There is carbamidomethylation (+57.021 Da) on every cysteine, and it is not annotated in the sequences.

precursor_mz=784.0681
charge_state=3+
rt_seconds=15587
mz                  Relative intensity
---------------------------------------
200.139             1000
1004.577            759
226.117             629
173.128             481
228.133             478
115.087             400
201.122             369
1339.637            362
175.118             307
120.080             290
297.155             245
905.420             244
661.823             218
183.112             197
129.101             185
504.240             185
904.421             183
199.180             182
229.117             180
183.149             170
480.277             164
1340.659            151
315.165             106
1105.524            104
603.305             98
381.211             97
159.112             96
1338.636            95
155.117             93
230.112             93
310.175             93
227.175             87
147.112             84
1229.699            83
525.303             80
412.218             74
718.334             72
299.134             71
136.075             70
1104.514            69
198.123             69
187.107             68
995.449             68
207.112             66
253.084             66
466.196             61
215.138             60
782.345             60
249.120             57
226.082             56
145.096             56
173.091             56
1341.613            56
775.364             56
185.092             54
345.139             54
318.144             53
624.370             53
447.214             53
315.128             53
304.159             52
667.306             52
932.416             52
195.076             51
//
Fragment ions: y1 +K = 147.112, y2 +Y = 310.175, y3 +A = 381.211, y4 +V = 480.277, y9 = 1004.577, b2 +LD = 229.117, y1-H2O = 129.101, a2 = 201.122, internal SAA = 230.112, internal PSN = 299.134, internal AEN = 315.128, internal DSAA = 345.139, internal PSNL = 412.218, internal PSNLI = 525.303, internal PSNLIV = 624.370, imm F = 120.080, imm Y = 136.075
Ranking:
1. LDSAATFTAENPQPSNLIVAYK (90%)
Elemental formula: C105H164N26O35
Precursor error: -1.2 ppm
Share of listed intensity explained: 27%
Protein: Choline/carnitine acyltransferase domain-containing protein (TRIADDRAFT_21352, B3RPE6)
Protein positions: 164-185
Order taken from the database: L1-D2, S3-Q13, P14-I18
Likely co-fragmented peptide: NISFTVWDVGGQDK/2 at m/z 783.38, with b2 = 228.133, b3 = 315.165, y4 = 447.214, y5 = 504.240, y6 = 603.305, y7 = 718.334

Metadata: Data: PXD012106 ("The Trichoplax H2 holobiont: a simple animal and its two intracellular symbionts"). Taxon: Trichoplax sp. H2. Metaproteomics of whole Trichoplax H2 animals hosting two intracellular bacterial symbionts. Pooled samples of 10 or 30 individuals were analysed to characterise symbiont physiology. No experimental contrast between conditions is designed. Recorded for this sample: material: whole animals. Peptides were produced with trypsin as the protease. The fragmentation method was HCD, and the measurements were made on Q Exactive.